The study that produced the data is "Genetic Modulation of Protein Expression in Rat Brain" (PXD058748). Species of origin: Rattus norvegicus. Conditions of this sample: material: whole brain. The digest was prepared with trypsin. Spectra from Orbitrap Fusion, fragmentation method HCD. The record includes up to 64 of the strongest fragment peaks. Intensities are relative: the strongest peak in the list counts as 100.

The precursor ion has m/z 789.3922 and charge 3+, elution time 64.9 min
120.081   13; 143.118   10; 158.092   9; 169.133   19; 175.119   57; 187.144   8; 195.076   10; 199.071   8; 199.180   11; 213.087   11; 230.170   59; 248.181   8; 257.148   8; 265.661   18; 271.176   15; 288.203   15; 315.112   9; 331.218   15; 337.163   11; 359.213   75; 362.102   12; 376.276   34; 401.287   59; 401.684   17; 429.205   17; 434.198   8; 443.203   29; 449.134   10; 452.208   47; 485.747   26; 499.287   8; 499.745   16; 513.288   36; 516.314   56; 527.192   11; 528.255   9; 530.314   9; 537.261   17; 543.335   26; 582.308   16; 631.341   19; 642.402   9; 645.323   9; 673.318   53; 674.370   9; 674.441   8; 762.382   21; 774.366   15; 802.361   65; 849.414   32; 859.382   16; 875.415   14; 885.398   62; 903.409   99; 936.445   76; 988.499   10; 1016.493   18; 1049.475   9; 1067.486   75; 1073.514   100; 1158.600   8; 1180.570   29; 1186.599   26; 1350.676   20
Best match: [TMT6plex]-EPGC[Carbamidomethyl]ETIGLLMSSMDDLIR (firm)
Theoretical neutral mass: 2365.1530 Da; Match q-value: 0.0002; Protein match: Egl nine homolog 1 (Egln1, P59722); Residues whose order the peaks leave open: P2-G3
Assignments:
mz,ion
158.092,y1-NH3+
175.119,y1+
230.170,cleaved tag
271.176,y2-NH3+
288.203,y2+
315.112,internal PGC[Carbamidomethyl]
331.218,a1+
359.213,b1+
362.102,internal MDD
401.287,y3+
449.134,internal SMDD
499.287,y4-NH3+
513.288,b3+
516.314,y4+
631.341,y5+
645.323,a4+
673.318,b4+
762.382,y6+
774.366,a5+
802.361,b5+
849.414,y7+
875.415,a6+
885.398,b6-H2O+
903.409,b6+
936.445,y8+
988.499,a7+
1016.493,b7+
1049.475,y9-H2O+
1067.486,y9+
1073.514,b8+
1158.600,a9+
1180.570,y10+
1186.599,b9+
1350.676,y12+